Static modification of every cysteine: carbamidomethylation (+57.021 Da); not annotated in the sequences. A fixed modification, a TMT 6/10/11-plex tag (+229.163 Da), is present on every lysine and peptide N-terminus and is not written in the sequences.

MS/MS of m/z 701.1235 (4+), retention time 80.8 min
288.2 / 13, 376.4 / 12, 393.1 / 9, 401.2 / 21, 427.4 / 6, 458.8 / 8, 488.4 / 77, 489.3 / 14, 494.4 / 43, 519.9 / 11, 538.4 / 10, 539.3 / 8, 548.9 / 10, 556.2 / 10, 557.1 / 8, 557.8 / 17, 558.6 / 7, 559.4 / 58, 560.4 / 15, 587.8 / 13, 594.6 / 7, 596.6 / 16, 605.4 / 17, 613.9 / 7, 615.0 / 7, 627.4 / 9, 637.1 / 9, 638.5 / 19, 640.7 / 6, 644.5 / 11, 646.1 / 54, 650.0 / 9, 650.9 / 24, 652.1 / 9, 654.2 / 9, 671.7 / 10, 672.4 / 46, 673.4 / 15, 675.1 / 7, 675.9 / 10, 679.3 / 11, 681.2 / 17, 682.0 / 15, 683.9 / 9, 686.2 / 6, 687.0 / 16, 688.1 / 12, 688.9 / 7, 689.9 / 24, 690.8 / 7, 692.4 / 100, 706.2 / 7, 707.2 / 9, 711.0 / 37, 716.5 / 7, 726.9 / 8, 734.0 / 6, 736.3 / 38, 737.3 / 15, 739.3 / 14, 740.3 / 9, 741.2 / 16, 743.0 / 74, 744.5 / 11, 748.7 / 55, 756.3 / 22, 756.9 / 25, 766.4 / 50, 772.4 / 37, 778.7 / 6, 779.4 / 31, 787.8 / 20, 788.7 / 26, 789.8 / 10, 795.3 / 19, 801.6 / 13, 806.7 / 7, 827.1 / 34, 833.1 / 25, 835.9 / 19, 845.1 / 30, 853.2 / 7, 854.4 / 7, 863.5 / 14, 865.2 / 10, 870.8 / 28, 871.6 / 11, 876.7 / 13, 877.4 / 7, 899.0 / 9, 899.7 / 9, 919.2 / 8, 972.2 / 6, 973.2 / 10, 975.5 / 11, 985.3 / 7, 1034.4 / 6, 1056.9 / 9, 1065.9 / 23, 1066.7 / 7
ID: YPDMPTAADVVNALDQQALASILR
Estimated confidence: firm, 99%
Modified residues: only the fixed ones | Mass error: +0.6 ppm | Explained intensity: 24% | From protein: 12S rRNA N(4)-cytidine methyltransferase METTL15 (METTL15, A6NJ78) | Protein positions: 201-224 | Taxon: Homo sapiens | Order not fixed by the main ion series: P2-D3, P5-A7, D9-V10, V11-N12, L14-Q16, Q17-A18, L23-R24
Peaks accounted for: {"288.2": "y2", "393.1": "b1", "401.2": "y3", "488.4": "y4", "489.3": "y4 13C", "559.4": "y5", "560.4": "y5 13C", "605.4": "b3", "650.0": "y12 2+", "672.4": "y6", "673.4": "y6 13C", "736.3": "b4", "737.3": "b4 13C", "756.3": "y14 2+", "787.8": "b13 2+", "863.5": "y16 2+", "871.6": "y8", "899.0": "y17 2+"}

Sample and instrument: The sample analysed here came from Homo sapiens. The sample was digested using trypsin. Instrument = Orbitrap Fusion; fragmentation = CID. Fragment tolerance: 0.5 m/z.